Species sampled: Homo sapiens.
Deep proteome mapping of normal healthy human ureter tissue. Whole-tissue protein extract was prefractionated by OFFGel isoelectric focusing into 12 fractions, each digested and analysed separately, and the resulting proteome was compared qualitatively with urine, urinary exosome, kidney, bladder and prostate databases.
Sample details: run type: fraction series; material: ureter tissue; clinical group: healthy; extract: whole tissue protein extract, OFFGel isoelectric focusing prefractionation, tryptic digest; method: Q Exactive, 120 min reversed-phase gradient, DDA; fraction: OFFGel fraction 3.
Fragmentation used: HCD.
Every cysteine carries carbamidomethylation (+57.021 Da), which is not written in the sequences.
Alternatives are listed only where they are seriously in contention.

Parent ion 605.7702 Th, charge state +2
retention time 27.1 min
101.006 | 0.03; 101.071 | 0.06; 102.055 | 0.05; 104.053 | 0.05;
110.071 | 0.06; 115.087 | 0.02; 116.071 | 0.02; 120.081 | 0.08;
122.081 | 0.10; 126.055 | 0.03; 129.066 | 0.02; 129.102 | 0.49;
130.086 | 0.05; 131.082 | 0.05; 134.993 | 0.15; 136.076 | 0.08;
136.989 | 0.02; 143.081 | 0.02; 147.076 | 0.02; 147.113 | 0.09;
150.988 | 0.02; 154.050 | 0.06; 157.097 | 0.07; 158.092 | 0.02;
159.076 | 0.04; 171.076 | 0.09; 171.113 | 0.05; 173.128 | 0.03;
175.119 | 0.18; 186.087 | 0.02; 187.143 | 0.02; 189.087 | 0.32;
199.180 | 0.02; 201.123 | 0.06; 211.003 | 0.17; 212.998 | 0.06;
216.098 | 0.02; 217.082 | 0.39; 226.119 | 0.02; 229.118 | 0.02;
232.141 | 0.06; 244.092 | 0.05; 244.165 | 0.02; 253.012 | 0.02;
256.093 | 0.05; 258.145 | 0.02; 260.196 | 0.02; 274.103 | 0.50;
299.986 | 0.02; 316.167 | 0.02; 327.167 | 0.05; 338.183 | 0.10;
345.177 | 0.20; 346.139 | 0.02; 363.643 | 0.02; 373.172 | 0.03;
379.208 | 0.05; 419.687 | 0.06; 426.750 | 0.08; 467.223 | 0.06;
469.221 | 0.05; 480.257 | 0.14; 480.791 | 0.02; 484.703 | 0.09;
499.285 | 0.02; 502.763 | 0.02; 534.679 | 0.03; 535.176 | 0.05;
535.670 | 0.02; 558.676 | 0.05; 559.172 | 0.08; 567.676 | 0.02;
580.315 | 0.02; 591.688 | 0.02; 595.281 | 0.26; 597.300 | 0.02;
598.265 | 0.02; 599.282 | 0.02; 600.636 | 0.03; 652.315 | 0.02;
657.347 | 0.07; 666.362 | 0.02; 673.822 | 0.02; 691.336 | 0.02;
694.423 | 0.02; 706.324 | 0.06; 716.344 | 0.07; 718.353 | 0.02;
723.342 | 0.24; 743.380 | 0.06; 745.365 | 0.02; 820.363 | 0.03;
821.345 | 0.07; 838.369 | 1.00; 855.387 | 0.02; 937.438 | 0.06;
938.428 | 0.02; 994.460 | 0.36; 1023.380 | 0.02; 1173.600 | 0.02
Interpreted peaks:
175.12,y1
232.14,y2
379.21,y3
480.26,y4
595.28,y5
723.34,y6
838.37,y7
419.69,y7++
937.44,y8
469.22,y8++
994.46,y9
217.08,b2
274.10,b3
373.17,b4
158.09,y1-NH3
820.36,y7-H2O
821.35,y7-NH3
256.09,b3-H2O
189.09,a2
345.18,a4
129.10,int GV-CO
157.10,int GV
216.10,int N(deam)Q-CO
244.09,int N(deam)Q
101.07,Q immonium
102.06,E immonium
120.08,F immonium
Putative peptide: SEGVN(deam)QDTFGR (99%)
PTMs: deamidation on N5 | Formula: C49H75N15O21 | Calculated mass: 1209.5262 Da | Mass error: -0.3 ppm | Explained intensity: 63% | Protein match: Collagen alpha-3(VI) chain (COL6A3, P12111) | Protein positions: 2410-2420 | Residues whose order the peaks leave open: S1-E2